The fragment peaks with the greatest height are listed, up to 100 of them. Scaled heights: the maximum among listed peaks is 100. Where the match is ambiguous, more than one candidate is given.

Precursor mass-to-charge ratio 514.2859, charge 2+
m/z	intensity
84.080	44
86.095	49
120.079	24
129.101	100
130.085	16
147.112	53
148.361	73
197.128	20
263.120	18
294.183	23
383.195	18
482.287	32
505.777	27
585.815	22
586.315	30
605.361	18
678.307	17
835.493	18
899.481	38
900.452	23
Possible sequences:
1) KFM(ox)PTLFK | 99%
Theoretical neutral mass: 1026.5572 Da; Precursor error: +0.0 ppm; Intensity explained: 64%; Order not shown by the fragments: F2-M3, P4-L6
Fragment annotation: 129.10 (y1-H2O), 147.11 (y1), 86.10 (imm. L/I), 84.08 (imm. K-NH3), 899.48 (y7), 482.29 (precursor-CH4SO^2), 505.78 (precursor-NH3^2), 120.08 (imm. F), 294.18 (y2), 605.36 (y5), 130.09 (y1-NH3)

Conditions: Experimental condition: organism: Saccharomyces cerevisiae. Proteins were cut into peptides with trypsin. These are HCD spectra.